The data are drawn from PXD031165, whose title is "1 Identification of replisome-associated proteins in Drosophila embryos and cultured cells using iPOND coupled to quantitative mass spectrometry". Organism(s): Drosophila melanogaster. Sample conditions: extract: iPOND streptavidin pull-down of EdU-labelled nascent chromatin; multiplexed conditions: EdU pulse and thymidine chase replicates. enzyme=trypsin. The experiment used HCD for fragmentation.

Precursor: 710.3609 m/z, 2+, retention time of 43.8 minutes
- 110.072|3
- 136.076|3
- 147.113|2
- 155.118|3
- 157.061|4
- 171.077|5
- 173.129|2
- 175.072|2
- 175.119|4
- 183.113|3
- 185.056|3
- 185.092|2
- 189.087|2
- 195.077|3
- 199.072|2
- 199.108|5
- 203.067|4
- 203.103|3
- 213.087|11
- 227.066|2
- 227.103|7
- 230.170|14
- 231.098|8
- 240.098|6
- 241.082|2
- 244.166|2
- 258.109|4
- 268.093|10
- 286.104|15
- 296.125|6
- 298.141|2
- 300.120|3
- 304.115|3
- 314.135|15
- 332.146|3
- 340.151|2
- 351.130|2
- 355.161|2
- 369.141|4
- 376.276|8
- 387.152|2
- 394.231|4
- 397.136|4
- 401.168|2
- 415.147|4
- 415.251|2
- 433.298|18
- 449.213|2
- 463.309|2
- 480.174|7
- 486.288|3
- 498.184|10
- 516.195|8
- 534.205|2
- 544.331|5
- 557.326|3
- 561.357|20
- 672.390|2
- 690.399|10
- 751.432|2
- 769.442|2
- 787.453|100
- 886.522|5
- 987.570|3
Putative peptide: DSTETVPEQGK[+229.1629]
How sure: 99%
Mods: a TMT 6/10/11-plex tag on K11; Molecular formula: C56[13C]4H99N14[15N]O24; Precursor error: -1.4 ppm; Cleavages seen: 9 of 10; Protein: NOL1/NOP2/Sun domain family member 4 (l(2)10685, Q9VPX3); Species: Drosophila melanogaster; Order not shown by the fragments: D1-S2
Peak assignments:
ion	m/z
y1	376.28
y2	433.30
y3	561.36
y4	690.40
y5	787.45
y5^2	394.23
y6	886.52
y7	987.57
b2	203.07
b3	304.12
b5	534.21
y3-NH3	544.33
y4-H2O	672.39
y5-H2O	769.44
b2-H2O	185.06
b3-H2O	286.10
b4-H2O	415.15
b5-H2O	516.20
a2	175.07
int(ST-H2O)	171.08
int(ST)	189.09
int(PE-CO)	199.11
int(TE-CO)	203.10
int(TE-H2O)	213.09
int(PE)	227.10
int(TE)	231.10
int(EQ-H2O)	240.10
int(EQ)	258.11
int(TET-H2O)	314.14
int(TET)	332.15
int(PEQ)	355.16
tag ion	230.17